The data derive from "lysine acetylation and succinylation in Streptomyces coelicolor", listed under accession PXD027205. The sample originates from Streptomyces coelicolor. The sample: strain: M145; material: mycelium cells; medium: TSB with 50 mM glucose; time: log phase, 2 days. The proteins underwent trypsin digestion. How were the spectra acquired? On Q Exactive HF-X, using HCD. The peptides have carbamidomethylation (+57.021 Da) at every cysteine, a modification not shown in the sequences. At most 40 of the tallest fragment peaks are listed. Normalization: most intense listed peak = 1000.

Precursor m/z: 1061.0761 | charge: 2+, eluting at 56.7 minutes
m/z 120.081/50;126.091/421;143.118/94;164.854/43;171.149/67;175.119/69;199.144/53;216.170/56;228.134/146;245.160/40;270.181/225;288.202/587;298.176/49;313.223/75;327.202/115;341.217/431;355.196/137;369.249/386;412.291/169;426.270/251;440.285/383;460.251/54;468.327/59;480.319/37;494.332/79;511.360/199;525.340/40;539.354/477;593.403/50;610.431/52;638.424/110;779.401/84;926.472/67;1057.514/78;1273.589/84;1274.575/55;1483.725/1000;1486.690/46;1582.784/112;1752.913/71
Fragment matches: F immonium = 120.081, K(ac)-17 immonium = 126.091, K(ac) immonium = 143.118, a2 = 171.149, y1 = 175.119, b2 = 199.144, internal K(ac)G = 228.134, internal VK(ac) = 270.181, y2 = 288.202, internal PLS = 298.176, internal VK(ac)G = 327.202, internal K(ac)GL = 341.217, b3 = 369.249, b4 = 426.270, internal VK(ac)GL = 440.285, y4 = 460.251, a5 = 511.360, b5 = 539.354, a6 = 610.431, b6 = 638.424, y7 = 779.401, y8 = 926.472, y9 = 1057.514, y11 = 1273.589, y13 = 1483.725, y14 = 1582.784
Proposed peptide: VVK(ac)GLVPLSEMFGYVGDLR
Conf.: 99%
PTMs: acetylation on K3
Elemental formula: C98H157N23O27S
Calculated monoisotopic mass: 2120.1340 Da
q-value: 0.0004
Protein match: Elongation factor G 1 (fusA, P40173)
Species: Streptomyces coelicolor
Residues whose order the peaks leave open: P7-L8, S9-E10, G13-V15, G16-D17